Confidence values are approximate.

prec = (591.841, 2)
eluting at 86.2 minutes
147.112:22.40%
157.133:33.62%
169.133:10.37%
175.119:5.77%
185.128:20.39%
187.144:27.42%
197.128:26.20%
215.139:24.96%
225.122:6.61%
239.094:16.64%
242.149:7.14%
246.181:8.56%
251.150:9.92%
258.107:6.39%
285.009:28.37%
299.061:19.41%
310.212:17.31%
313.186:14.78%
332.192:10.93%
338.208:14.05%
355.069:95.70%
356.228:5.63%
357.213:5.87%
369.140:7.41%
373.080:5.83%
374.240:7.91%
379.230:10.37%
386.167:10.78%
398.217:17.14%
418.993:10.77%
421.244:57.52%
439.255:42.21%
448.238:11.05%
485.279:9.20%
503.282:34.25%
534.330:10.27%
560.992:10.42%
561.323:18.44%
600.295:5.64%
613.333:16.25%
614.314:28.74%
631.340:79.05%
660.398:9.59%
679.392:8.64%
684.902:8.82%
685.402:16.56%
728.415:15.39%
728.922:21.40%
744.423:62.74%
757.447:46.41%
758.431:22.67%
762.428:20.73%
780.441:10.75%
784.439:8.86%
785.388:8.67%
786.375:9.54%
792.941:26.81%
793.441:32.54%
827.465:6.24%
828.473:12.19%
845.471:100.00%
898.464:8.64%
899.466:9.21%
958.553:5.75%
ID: [Gln->pyro-Glu]-QLITLQEQVK (firm, 99%)
Modifications: cyclisation to pyroglutamate on the N-terminus | Molecular formula: C53H91N13O17 | Monoisotopic mass: 1181.6656 Da | Protein's organism: Homo sapiens | Measured neutral mass: 1181.667 Da
Peak annotations:
147.112:22.40% <y1>
157.133:33.62% <unknown>
169.133:10.37% <unknown>
175.119:5.77% <unknown>
185.128:20.39% <unknown>
187.144:27.42% <int IT-CO>
197.128:26.20% <a2>
215.139:24.96% <int IT>
225.122:6.61% <b2>
239.094:16.64% <unknown>
242.149:7.14% <int LQ>
246.181:8.56% <y2>
251.150:9.92% <unknown>
258.107:6.39% <int QE>
285.009:28.37% <unknown>
299.061:19.41% <unknown>
310.212:17.31% <a3>
313.186:14.78% <unknown>
332.192:10.93% <unknown>
338.208:14.05% <b3>
355.069:95.70% <unknown>
356.228:5.63% <y3-H2O>
357.213:5.87% <y3-NH3>
369.140:7.41% <unknown>
373.080:5.83% <unknown>
374.240:7.91% <y3>
379.230:10.37% <unknown>
386.167:10.78% <int QEQ>
398.217:17.14% <unknown>
418.993:10.77% <unknown>
421.244:57.52% <b4-H2O>
439.255:42.21% <b4>
448.238:11.05% <unknown>
485.279:9.20% <unknown>
503.282:34.25% <y4>
534.330:10.27% <b5-H2O>
560.992:10.42% <unknown>
561.323:18.44% <unknown>
600.295:5.64% <unknown>
613.333:16.25% <y5-H2O>
614.314:28.74% <y5-NH3>
631.340:79.05% <y5>
660.398:9.59% <unknown>
679.392:8.64% <unknown>
684.902:8.82% <unknown>
685.402:16.56% <unknown>
728.415:15.39% <unknown>
728.922:21.40% <unknown>
744.423:62.74% <y6>
757.447:46.41% <unknown>
758.431:22.67% <unknown>
762.428:20.73% <unknown>
780.441:10.75% <unknown>
784.439:8.86% <unknown>
785.388:8.67% <unknown>
786.375:9.54% <unknown>
792.941:26.81% <unknown>
793.441:32.54% <unknown>
827.465:6.24% <y7-H2O>
828.473:12.19% <unknown>
845.471:100.00% <y7>
898.464:8.64% <unknown>
899.466:9.21% <unknown>
958.553:5.75% <y8>

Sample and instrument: Sample source (organism): Homo sapiens. Protease used: trypsin. Acquired with HCD fragmentation.